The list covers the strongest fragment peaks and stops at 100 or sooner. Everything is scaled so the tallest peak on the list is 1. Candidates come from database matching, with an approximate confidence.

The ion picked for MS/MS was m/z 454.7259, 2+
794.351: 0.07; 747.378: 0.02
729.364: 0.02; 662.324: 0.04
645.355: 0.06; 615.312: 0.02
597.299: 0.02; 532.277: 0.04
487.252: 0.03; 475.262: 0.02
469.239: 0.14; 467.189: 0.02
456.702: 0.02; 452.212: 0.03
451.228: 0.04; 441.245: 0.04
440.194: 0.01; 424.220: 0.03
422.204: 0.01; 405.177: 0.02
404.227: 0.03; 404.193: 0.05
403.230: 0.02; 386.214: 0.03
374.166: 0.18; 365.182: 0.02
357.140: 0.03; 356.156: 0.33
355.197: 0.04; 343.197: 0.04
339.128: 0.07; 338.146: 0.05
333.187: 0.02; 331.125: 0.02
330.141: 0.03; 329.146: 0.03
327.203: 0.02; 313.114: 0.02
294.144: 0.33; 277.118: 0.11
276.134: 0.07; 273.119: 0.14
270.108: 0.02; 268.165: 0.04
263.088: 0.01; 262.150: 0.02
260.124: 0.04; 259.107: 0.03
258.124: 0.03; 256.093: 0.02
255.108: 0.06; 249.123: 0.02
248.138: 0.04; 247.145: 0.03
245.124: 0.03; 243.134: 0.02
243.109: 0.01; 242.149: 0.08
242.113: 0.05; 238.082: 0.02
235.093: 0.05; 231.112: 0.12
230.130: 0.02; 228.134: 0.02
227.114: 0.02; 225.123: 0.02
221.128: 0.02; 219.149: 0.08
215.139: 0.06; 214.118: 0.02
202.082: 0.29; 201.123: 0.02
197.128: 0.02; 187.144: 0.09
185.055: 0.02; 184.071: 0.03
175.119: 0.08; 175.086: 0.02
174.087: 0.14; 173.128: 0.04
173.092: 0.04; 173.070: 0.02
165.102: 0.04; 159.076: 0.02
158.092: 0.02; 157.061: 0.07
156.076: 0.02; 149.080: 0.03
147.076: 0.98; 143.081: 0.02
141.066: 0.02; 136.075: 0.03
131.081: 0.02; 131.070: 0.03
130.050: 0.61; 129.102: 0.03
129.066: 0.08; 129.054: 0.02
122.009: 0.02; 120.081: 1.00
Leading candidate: NSATIQFQ, probability 99%
Molecular formula: C39H61N11O14; Calculated monoisotopic mass: 907.4399 Da; Precursor mass error: -3.0 ppm; Matched intensity: 72%; Cleavages seen: 6 of 7; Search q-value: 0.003; From protein: Uncharacterized protein (MARPO_0112s0050, A0A2R6WC40); Protein's organism: Marchantia polymorpha; Neutral mass: 907.437 Da; Termini: one end was not made by the enzyme
Identified fragments:
m/z 120.081: immonium F
m/z 147.076: y1
m/z 130.050: y1-NH3
m/z 356.156: b4-H2O
m/z 294.144: y2
m/z 202.082: b2
m/z 374.166: b4
m/z 273.119: b3
m/z 174.087: a2
m/z 469.239: b5-H2O
m/z 277.118: y2-NH3
m/z 187.144: internal TI-CO
m/z 242.149: internal IQ
m/z 129.066: y1-H2O
m/z 276.134: y2-H2O
m/z 255.108: b3-H2O
m/z 215.139: internal TI
m/z 404.193: y3-H2O
m/z 242.113: internal SAT-H2O
m/z 343.197: internal TIQ
m/z 173.092: internal AT
m/z 260.124: internal SAT
m/z 357.140: b4-NH3
m/z 245.124: a3
m/z 487.252: b5
m/z 184.071: b2-H2O
m/z 256.093: b3-NH3
m/z 159.076: internal SA
m/z 197.128: internal TI-H2O
m/z 185.055: b2-NH3
m/z 405.177: y3-NH3
m/z 597.299: b6-H2O
m/z 131.081: internal SA-CO
m/z 615.312: b6
m/z 141.066: internal SA-H2O
m/z 422.204: y3

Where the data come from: This sample is of Marchantia polymorpha origin. Digestion was done with trypsin. MS2 spectra: HCD, acquired on Orbitrap Exploris 480.